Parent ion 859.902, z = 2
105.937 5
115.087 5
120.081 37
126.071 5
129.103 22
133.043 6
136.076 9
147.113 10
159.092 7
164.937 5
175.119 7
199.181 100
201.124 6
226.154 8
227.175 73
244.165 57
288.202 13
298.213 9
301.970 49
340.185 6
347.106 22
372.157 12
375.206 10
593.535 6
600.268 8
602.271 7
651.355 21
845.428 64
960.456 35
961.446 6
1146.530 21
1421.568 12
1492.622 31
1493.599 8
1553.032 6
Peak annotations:
a2	199.181
b2	227.175
y7	845.428
y2	244.165
y8	960.456
y12	1492.622
y1-H2O	129.103
y9	1146.530
y1	147.113
y3	375.206
b3	298.213
y2-H2O	226.154
internal-PLEMM	602.271
imm. W	159.092
imm. C(cam)	133.043
internal-PLE	340.185
Leading candidate: LIADC(+57.02)WDPLEMMPK - confident, 99%
Modifications: carbamidomethylation on C5; Bonds covered: 8 of 13; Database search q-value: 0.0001; Order not shown by the fragments: D4-C5, P8-M11

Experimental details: The sample originates from Arabidopsis thaliana. Sample details: strain: Columbia-0; genotype: wild type. Digested with trypsin. The spectra come from Q Exactive HF, and fragmentation was by HCD.